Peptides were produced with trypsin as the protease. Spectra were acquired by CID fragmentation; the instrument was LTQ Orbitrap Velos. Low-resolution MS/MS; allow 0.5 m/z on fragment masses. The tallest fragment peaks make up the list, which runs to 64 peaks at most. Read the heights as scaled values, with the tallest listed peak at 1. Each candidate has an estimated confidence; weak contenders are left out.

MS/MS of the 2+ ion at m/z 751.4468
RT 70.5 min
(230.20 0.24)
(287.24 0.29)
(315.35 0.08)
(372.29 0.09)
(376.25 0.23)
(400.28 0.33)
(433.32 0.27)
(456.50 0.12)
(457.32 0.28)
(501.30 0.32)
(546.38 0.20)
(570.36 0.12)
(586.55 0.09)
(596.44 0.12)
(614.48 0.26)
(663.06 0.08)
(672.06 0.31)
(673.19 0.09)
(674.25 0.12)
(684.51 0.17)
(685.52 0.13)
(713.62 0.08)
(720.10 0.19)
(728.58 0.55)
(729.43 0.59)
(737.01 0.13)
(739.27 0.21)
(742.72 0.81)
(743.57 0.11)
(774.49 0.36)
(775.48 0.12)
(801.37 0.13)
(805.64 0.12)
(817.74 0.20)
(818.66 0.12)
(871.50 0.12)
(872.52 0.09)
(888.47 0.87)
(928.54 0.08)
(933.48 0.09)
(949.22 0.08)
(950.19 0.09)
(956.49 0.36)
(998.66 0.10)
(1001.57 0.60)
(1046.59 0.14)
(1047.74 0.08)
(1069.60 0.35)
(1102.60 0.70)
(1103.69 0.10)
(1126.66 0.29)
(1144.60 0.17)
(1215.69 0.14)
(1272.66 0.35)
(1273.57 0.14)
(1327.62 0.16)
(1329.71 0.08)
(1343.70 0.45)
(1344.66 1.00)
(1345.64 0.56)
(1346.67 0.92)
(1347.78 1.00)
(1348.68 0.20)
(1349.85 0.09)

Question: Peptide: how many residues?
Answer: A total of 9 residues.

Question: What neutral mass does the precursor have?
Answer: By the relation M = (m/z − 1.00728) × 2, M is 1500.879 Da.

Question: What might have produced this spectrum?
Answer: [TMT6plex]-GLTLNC[Nethylmaleimide]LGK[TMT6plex], probability 0.99

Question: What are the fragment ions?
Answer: 376.25 is y(1); 433.32 is y(2); 546.38 is y(3); 774.49 is y(4); 888.47 is y(5); 1001.57 is y(6); 1102.60 is y(7); 1215.69 is y(8); 287.24 is b(1); 400.28 is b(2); 501.30 is b(3); 614.48 is b(4); 728.58 is b(5); 956.49 is b(6); 1069.60 is b(7); 1126.66 is b(8); 871.50 is y(5)-NH3; 596.44 is b(4)-H2O; 372.29 is a(2); 928.54 is a(6); 742.72 is precursor-H2O(2+); 775.48 is y(4) M+1; 1103.69 is y(7) M+1

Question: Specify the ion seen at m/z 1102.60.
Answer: The peak at m/z 1102.60 is the ion y(7), which here means the last 7 residues (TLNCLGK), charge 1+.

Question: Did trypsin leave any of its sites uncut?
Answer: No missed cleavages.

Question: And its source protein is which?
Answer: N-alpha-acetyltransferase 15, NatA auxiliary subunit (Naa15, Q80UM3), residues 53 to 61.

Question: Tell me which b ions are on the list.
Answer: b1, b2, b3, b4, b5, b6, b7 and b8.